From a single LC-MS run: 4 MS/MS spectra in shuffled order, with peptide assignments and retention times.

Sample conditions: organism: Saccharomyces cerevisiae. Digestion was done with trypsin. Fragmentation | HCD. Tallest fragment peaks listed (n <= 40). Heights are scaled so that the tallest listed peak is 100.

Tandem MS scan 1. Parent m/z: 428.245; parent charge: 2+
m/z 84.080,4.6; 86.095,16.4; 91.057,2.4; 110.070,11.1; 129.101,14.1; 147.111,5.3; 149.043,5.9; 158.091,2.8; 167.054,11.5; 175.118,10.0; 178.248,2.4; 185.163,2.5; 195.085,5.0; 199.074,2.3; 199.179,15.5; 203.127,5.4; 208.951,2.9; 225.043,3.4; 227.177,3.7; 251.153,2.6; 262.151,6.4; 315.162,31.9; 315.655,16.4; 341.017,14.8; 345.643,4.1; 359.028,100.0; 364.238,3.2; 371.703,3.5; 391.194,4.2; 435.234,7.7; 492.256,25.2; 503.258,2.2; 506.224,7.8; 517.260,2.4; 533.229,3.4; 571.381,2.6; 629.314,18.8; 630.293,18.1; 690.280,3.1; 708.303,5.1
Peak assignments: L/I immonium 86.095 | H immonium 110.070 | y1-NH3+ 158.091 | y1+ 175.118 | a2+ 199.179 | b2+ 227.177 | y5++ 315.162 | b3+ 364.238 | y6++ 371.703 | y3+ 435.234 | y4+ 492.256 | y5+ 629.314
Call: IIHGPYR
How sure: very likely, 95%
RT: 50.0 min

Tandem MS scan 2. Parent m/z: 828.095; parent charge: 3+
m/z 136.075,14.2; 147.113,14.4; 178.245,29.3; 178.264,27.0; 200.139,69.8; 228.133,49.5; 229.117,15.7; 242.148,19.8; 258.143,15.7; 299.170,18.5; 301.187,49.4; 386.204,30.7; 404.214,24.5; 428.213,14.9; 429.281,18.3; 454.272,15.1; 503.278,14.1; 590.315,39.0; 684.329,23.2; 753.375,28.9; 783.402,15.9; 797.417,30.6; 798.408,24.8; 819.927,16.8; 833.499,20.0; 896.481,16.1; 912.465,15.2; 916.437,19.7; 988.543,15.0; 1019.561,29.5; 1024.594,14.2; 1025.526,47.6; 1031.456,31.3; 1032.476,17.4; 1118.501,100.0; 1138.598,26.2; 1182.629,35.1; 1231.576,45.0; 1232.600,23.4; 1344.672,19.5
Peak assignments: Y immonium 136.075 | y1+ 147.113 | a2+ 200.139 | b2+ 228.133 | int. VE 229.117 | y2-NH3+ 258.143 | b3+ 299.170 | y3-H2O+ 386.204 | y3+ 404.214 | b4+ 428.213 | y4+ 503.278 | y5+ 590.315 | b7+ 684.329 | y6+ 753.375 | b8+ 797.417 | b9+ 896.481 | y7+ 916.437 | b10+ 1025.526 | y8+ 1031.456 | y9+ 1118.501 | b11+ 1138.598 | y10+ 1231.576 | y11+ 1344.672
Call: NIAEAQGIVELLLSDYYSVEQK
How sure: near certain, 99%
RT: 112.5 min

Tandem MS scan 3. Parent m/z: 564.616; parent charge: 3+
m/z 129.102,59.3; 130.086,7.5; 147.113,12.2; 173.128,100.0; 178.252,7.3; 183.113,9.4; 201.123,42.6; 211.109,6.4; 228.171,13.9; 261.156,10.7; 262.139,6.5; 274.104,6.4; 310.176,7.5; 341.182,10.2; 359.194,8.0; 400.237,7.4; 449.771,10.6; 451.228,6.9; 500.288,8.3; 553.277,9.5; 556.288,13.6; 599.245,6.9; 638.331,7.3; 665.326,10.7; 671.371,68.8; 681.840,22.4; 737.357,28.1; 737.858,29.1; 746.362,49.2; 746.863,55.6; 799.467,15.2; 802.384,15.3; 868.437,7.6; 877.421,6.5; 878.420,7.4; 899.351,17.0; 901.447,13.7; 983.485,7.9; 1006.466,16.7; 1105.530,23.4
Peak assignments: y1-H2O+ 129.102 | y1-NH3+ 130.086 | y1+ 147.113 | a2+ 173.128 | b2-H2O+ 183.113 | b2+ 201.123 | y2+ 262.139 | int. ESG 274.104 | y9++ 553.277 | y11++ 638.331 | y12++ 681.840 | y13-H2O++ 737.357 | y13-H2O++ 13C 737.858 | y13++ 746.362 | y13++ 13C 746.863 | y7+ 877.421 | y8+ 1006.466 | y9+ 1105.530
Call: TVESGIVEDDKKEDK
How sure: near certain, 99%
RT: 48.1 min

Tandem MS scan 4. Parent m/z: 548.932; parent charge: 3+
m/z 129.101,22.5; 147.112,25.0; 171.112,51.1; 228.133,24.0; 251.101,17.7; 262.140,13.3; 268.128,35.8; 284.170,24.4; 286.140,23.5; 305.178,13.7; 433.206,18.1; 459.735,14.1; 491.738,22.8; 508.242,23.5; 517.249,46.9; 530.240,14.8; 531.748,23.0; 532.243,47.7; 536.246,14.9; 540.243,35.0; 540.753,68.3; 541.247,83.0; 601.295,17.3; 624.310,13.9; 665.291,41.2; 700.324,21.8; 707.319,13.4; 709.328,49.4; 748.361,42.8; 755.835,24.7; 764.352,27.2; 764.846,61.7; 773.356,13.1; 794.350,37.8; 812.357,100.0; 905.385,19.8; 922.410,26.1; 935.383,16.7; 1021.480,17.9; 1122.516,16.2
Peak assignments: y1-H2O+ 129.101 | y1+ 147.112 | b2+ 228.133 | y2+ 262.140 | b3-NH3+ 268.128 | b6+ 624.310 | y13-H2O++ 700.324 | y6+ 707.319 | y13++ 709.328 | y14-H2O++ 764.352 | y14-NH3++ 764.846 | y14++ 773.356 | y7+ 794.350 | y8-NH3+ 905.385 | y8+ 922.410 | y9+ 1021.480 | y10+ 1122.516
Call: VQGTHTVQSSTQEDK
How sure: near certain, 99%
RT: 37.0 min